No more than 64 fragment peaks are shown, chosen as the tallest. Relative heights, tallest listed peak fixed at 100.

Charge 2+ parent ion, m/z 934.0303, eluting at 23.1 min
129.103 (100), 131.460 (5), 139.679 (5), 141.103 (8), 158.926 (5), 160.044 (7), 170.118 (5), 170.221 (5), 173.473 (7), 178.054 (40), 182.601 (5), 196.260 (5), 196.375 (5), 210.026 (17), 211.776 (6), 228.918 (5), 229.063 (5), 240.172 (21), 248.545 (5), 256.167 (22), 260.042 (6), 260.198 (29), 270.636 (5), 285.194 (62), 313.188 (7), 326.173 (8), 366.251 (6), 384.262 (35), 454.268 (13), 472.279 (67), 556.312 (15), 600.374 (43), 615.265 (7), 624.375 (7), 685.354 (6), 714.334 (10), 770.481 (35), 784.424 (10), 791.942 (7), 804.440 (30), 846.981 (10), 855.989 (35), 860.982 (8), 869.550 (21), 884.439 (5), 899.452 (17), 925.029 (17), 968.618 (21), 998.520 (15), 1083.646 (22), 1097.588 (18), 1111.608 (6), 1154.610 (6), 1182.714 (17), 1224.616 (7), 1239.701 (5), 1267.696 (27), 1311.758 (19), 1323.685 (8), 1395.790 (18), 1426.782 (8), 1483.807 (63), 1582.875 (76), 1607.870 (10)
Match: [+57.0215]-VKVGDEVDVVGIKPDIK
Confidence: 60%
Neutral mass: 1866.046 Da
Annotated peaks: a1 (129.103) | int VVG (256.167) | y2 (260.198) | b2 (285.194) | int PDI (326.173) | b3-18 (366.251) | b3 (384.262) | y4-18 (454.268) | y4 (472.279) | b5 (556.312) | y5 (600.374) | b6 (685.354) | y7 (770.481) | b7 (784.424) | y15(2+) (791.942) | b15(2+) (804.440) | y16-18(2+) (846.981) | y16(2+) (855.989) | b16(2+) (860.982) | y8 (869.550) | b8 (899.452) | precursor-18(2+) (925.029) | y9 (968.618) | b9 (998.520) | y10 (1083.646) | b10 (1097.588) | b11 (1154.610) | y11 (1182.714) | a12 (1239.701) | b12 (1267.696) | y12 (1311.758) | b13 (1395.790) | y13 (1426.782) | y14 (1483.807) | y15 (1582.875) | b15 (1607.870)

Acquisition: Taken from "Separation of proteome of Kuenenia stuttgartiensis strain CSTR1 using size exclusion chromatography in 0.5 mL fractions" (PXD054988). In terms of species, the sample is from Candidatus Kuenenia stuttgartensis. Experimental condition: run type: fraction series; strain: CSTR1; material: cell extract; extract: size exclusion fraction F18 (0.5 mL); fraction: F18. The peptides come from proteins digested with trypsin. The instrument in this experiment was Orbitrap Fusion; ions were fragmented by HCD.